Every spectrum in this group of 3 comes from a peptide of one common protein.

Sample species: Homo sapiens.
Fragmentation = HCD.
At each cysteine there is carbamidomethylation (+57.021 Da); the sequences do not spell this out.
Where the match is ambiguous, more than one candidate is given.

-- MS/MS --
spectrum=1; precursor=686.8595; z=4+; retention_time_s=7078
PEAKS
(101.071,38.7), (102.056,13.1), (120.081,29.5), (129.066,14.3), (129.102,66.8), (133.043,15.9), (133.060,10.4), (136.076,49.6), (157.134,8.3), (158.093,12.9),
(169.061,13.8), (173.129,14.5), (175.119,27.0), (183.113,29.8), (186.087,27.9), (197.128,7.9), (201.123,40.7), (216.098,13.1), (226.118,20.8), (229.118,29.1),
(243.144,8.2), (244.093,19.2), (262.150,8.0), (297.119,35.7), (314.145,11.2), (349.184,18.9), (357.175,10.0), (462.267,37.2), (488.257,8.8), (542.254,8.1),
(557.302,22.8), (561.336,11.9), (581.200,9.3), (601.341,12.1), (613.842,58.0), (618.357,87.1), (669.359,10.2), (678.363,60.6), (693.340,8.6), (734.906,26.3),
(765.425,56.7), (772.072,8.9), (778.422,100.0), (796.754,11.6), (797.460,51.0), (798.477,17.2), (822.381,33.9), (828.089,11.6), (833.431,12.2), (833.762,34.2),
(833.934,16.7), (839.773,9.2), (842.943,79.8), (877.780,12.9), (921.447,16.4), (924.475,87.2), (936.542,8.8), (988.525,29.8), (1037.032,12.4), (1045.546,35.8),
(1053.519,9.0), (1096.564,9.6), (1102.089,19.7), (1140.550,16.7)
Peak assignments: 101.071 (immonium Q) | 102.056 (immonium E) | 133.043 (immonium C(cam)) | 136.076 (immonium Y) | 158.093 (y1-NH3) | 175.119 (y1) | 186.087 (internal QG) | 197.128 (internal PV) | 201.123 (a2) | 216.098 (internal DQ-CO) | 229.118 (b2) | 243.144 (internal NK) | 244.093 (internal DQ) | 314.145 (internal QGQ) | 357.175 (b3) | 488.257 (y4) | 542.254 (b5) | 557.302 (y9++) | 601.341 (y5) | 613.842 (y10++) | 669.359 (y11-H2O++) | 678.363 (y11++) | 734.906 (y12++) | 778.422 (y13++) | 796.754 (y20+++) | 797.460 (y7) | 833.934 (y14-H2O++) | 842.943 (y14++) | 877.780 (y22+++) | 924.475 (y15++) | 936.542 (y8-NH3) | 988.525 (y16++) | 1037.032 (y17-NH3++) | 1045.546 (y17++) | 1096.564 (y9-NH3) | 1102.089 (y18++)
Likeliest peptide: LDQGQLNKYESLELCRPVLQQGR, probability 0.99

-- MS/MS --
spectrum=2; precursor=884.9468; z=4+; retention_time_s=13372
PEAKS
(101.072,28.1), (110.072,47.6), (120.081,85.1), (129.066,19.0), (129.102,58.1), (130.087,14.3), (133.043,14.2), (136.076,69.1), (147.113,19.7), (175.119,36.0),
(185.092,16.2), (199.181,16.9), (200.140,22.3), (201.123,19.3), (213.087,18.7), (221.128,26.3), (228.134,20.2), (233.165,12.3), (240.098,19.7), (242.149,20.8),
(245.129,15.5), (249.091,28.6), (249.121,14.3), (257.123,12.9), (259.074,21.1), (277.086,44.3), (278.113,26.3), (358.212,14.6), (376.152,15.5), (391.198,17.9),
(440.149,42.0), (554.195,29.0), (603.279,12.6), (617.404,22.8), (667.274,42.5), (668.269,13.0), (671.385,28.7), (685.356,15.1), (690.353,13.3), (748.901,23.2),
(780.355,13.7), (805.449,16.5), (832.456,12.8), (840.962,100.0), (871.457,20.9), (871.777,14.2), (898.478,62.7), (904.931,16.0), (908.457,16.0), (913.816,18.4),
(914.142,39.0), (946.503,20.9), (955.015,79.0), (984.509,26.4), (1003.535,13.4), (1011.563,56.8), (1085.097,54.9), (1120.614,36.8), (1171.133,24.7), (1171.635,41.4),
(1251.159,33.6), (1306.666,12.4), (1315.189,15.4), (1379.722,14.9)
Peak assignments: 101.072 (immonium Q) | 120.081 (immonium F) | 133.043 (immonium C(cam)) | 136.076 (immonium Y) | 175.119 (y1) | 185.092 (internal PS) | 200.140 (internal NL-CO) | 213.087 (b2-CH4SO) | 228.134 (internal NL) | 242.149 (internal IQ) | 249.091 (a2) | 257.123 (internal QQ) | 259.074 (b2-H2O) | 277.086 (b2) | 278.113 (internal YN) | 376.152 (b3-CH4SO) | 391.198 (internal YNL) | 440.149 (b3) | 554.195 (b4) | 603.279 (b5-CH4SO) | 667.274 (b5) | 671.385 (y6) | 748.901 (y13++) | 780.355 (b6) | 805.449 (y14++) | 832.456 (y15-NH3++) | 840.962 (y15++) | 898.478 (y16++) | 946.503 (y17-NH3++) | 955.015 (y17++) | 984.509 (y9) | 1011.563 (y18++) | 1085.097 (y19++) | 1120.614 (y20++) | 1171.133 (y21++) | 1171.635 (y21++ iso1) | 1251.159 (y22++) | 1306.666 (y23-NH3++) | 1315.189 (y23++)
Likeliest peptide: M(ox)EYNLIQQCTAFLLDALKNNRPSEGPLQTR, probability 0.99

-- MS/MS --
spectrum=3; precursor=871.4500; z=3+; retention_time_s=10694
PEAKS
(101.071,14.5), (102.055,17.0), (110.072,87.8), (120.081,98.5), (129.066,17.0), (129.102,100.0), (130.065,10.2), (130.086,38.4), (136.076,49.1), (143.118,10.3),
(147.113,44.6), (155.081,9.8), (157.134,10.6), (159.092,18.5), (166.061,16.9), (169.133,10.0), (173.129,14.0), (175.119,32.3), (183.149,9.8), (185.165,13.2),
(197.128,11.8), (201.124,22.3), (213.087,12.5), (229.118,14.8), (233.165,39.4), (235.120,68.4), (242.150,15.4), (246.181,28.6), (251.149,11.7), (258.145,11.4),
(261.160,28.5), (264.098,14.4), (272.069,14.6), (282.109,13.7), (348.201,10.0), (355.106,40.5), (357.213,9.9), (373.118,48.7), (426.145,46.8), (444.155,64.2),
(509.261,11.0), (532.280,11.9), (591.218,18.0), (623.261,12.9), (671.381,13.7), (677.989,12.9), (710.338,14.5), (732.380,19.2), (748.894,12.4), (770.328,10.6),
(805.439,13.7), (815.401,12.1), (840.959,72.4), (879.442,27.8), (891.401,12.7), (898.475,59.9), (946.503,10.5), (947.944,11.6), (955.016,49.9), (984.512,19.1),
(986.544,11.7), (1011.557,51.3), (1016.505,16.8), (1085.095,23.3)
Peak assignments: 101.071 (immonium Q) | 102.055 (immonium E) | 120.081 (immonium F) | 155.081 (internal GP) | 175.119 (y1) | 201.124 (internal LD-CO) | 229.118 (internal LD) | 233.165 (internal FL-CO) | 242.150 (internal LQ) | 261.160 (internal FL) | 272.069 (b2) | 355.106 (b3-H2O) | 373.118 (b3) | 426.145 (b4-H2O) | 444.155 (b4) | 591.218 (b5) | 671.381 (y6) | 748.894 (y13++) | 805.439 (y14++) | 840.959 (y15++) | 898.475 (y16++) | 946.503 (y17-NH3++) | 955.016 (y17++) | 984.512 (y9) | 1011.557 (y18++) | 1085.095 (y19++)
Likeliest peptide: (pyro)-QCTAFLLDALKNNRPSEGPLQTR, probability 0.99

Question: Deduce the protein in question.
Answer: Clathrin heavy chain 1 (CLTC, Q00610).